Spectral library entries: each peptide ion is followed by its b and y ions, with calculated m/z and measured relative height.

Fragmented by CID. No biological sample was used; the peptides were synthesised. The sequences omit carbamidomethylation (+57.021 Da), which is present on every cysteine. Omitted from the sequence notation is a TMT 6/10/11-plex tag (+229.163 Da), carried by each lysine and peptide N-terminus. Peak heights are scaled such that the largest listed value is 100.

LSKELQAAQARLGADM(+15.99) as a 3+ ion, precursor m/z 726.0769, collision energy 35
458.797=80% b4++; 515.339=80% b5++
579.368=100% b6++; 614.887=60% b7++
650.405=60% b8++; 714.435=60% b9++
749.361=40% y7; 877.420=20% y8
884.546=20% b12++; 917.488=40% y15++
948.457=20% y9; 1006.089=40% b15++
1019.494=20% y10

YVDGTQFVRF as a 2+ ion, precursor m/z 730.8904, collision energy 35
322.187=2% y2; 393.234=15% b1
421.256=2% y3; 492.302=9% b2
568.324=3% y4; 607.329=95% b3
648.351=22% b9++; 664.350=4% b4
696.383=2% y5; 765.398=4% b5
797.430=2% y6; 854.452=100% y7
893.457=17% b6; 969.479=14% y8
1040.525=12% b7; 1068.547=16% y9
1139.593=7% b8

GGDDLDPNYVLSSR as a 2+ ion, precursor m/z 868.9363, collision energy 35
459.240=11% b3; 561.336=1% y5
574.267=19% b4; 687.351=3% b5
802.378=89% b6; 935.495=100% y8
1013.474=2% b8; 1050.521=2% y9
1163.605=12% y10; 1176.537=2% b9
1275.605=3% b10; 1278.632=8% y11
1388.690=1% b11